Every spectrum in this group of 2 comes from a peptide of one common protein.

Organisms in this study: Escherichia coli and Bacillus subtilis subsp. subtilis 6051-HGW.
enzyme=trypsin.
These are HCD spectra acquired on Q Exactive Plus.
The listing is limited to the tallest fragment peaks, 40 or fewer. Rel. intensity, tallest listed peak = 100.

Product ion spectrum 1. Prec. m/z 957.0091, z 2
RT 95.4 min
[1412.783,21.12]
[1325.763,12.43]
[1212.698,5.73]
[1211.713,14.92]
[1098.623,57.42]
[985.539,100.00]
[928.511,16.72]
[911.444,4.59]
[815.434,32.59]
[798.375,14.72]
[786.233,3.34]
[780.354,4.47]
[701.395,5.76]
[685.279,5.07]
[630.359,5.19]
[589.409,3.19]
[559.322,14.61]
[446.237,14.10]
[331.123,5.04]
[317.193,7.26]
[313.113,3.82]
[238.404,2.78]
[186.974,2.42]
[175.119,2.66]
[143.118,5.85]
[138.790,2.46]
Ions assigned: y1 175.119, y3 317.193, y4 446.237, y5 559.322, y6 630.359, y7 701.395, y8 815.434, y9 928.511, y10 985.539, y11 1098.623, y12 1211.713, y13 1325.763, y14 1412.783, b7-NH3 685.279, b8-NH3 798.375, b9-NH3 911.444, a2 143.118, internal SDQ-H2O 313.113, internal SDQ 331.123
Best match: GISDQSNLLGLNAAIEAAR - 0.99

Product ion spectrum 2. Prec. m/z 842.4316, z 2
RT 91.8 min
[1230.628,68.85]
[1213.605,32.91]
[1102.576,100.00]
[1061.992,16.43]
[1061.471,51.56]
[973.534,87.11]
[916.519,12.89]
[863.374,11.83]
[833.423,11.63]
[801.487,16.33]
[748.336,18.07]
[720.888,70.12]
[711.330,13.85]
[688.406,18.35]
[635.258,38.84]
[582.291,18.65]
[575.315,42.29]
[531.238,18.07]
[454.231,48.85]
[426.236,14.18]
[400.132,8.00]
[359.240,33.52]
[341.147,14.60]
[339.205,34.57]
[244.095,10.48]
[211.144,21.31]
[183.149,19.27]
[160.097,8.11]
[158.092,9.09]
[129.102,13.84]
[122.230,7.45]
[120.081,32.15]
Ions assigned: y3 359.240, y5 575.315, y6 688.406, y7 801.487, y8 916.519, y9 973.534, y10 1102.576, y11 1230.628, y13 2+ 720.888, b3 244.095, b4 341.147, b5 454.231, b6 582.291, b7 711.330, y1-NH3 158.092, y11-NH3 1213.605, a5 426.236, precursor-H2O 2+ 833.423, internal PL-CO 183.149, internal PL 211.144, internal PLQ 339.205
Best match: AGDPLQEGDIITDAIR - 0.99

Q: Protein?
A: Putative sensory transducer protein YfmS (yfmS, O06477, Bacillus subtilis).

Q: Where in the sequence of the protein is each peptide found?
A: AGDPLQEGDIITDAIR (58-73), GISDQSNLLGLNAAIEAAR (179-197).

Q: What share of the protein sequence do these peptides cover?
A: A total of 35 of 286 residues (12%).